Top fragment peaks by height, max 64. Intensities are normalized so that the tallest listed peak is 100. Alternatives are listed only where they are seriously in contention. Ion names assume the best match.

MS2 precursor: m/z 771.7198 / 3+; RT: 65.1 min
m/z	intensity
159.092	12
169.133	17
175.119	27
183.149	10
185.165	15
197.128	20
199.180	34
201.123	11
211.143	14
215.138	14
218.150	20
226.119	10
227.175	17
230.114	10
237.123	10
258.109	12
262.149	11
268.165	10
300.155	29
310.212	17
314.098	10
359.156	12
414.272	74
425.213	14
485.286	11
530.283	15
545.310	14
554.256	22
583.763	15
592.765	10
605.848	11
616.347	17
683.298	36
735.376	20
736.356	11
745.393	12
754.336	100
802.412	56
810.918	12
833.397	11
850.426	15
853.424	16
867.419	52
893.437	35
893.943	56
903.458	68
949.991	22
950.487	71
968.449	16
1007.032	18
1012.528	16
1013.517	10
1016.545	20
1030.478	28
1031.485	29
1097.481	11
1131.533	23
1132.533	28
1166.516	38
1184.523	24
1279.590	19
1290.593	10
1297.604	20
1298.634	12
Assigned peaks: 414.272 -> y4 | 903.458 -> y9 | 802.412 -> y8 | 1166.516 -> b11-H2O | 300.155 -> int. IEG | 1184.523 -> b11 | 1297.604 -> b12 | 1016.545 -> y10 | 218.150 -> y2 | 1279.590 -> b12-H2O | 616.347 -> y6 | 853.424 -> b8 | 968.449 -> b9 | 583.763 -> b11-H2O^2 | 185.165 -> a2 | 545.310 -> y5 | 359.156 -> int. TGEA | 258.109 -> int. GEA | 745.393 -> y7 | 201.123 -> y2-NH3 | 1097.481 -> b10 | 268.165 -> int. PVA | 592.765 -> b11^2
Possible sequences:
  VIEGHSMVDESLITGEAMPVAK 99%
PTMs: none; Chemical formula: C99H165N25O34S2; Calculated monoisotopic mass: 2312.1392 Da; Matched intensity: 37%; Backbone bonds with an ion: 12 of 21; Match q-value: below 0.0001; Protein match: Copper-transporting ATPase 1 (ATP7A, Q04656); Protein positions: 862-883; Species: Homo sapiens
Probably co-isolated: IIKPVLTQESATYIAEEYSR, 3+, precursor 771.08. Ions: 175.119 -> y1 | 227.175 -> b2 | 262.149 -> y2 | 425.213 -> y3 | 554.256 -> y4 | 683.298 -> y5 | 754.336 -> y6 | 867.419 -> y7 | 1030.478 -> y8 | 1131.533 -> y9

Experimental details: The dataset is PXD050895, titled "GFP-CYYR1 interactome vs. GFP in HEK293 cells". Sample origin: Homo sapiens. Protein digestion was performed with trypsin. Acquired on Q Exactive HF-X with HCD.